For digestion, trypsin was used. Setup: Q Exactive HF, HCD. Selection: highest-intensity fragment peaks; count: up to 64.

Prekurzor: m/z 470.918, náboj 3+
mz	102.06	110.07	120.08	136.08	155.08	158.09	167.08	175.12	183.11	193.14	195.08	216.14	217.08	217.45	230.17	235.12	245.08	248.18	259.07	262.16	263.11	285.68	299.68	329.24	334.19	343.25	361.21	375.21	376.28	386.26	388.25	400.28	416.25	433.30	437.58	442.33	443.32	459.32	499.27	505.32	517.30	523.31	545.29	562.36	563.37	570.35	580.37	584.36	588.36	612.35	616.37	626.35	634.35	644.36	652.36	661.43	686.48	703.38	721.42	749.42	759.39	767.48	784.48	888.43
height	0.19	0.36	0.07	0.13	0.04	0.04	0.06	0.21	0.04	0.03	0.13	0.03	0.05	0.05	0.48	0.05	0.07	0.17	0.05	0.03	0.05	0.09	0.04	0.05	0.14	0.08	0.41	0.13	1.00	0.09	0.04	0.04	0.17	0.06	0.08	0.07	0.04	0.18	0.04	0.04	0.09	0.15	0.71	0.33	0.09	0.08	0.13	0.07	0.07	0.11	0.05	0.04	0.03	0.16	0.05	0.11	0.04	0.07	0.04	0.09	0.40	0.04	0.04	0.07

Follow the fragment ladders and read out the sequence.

The 3+ precursor at m/z 470.918 corresponds to a neutral mass of 1409.732 Da.

y series read C-terminus first; origin at water plus a proton (19.018):
y1 376.28: +357.26 = K(+229.16)
y2 523.31: +147.03 = M(+15.99)
y3 652.36: +129.05 = E
MH+ minus the last y ion: 758.38 = a stretch that the mass alone does not identify

The b-ion series, read from the N-terminus, with a start of 1.007 (one proton):
b1 416.25: +415.24 = W with the terminal +229.16
b2 545.29: +129.04 = E
b3 644.36: +99.07 = V
b4 759.39: +115.03 = D
b5 888.43: +129.04 = E
The last b ion falls 504.30 short of MH+ minus water, which corresponds to a gap (could be K(+229.16) + M(+15.99), in either order)

The matched peptide reads [TMT6plex]-WEVDEM[Oxidation]K[TMT6plex] and has a calculated mass of 1409.727 Da.

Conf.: 0.98
Peak labels:
y1: 376.28
y2: 523.31
y2(2+): 262.16
y3: 652.36
b1: 416.25
b2: 545.29
b3: 644.36
b4: 759.39
b5: 888.43
y2-CH4SO: 459.32
y3-CH4SO: 588.36
y3-H2O: 634.35
y4-CH4SO: 703.38
b3-H2O: 626.35
a2: 517.30
a3: 616.37
imm. E: 102.06
tag ion: 230.17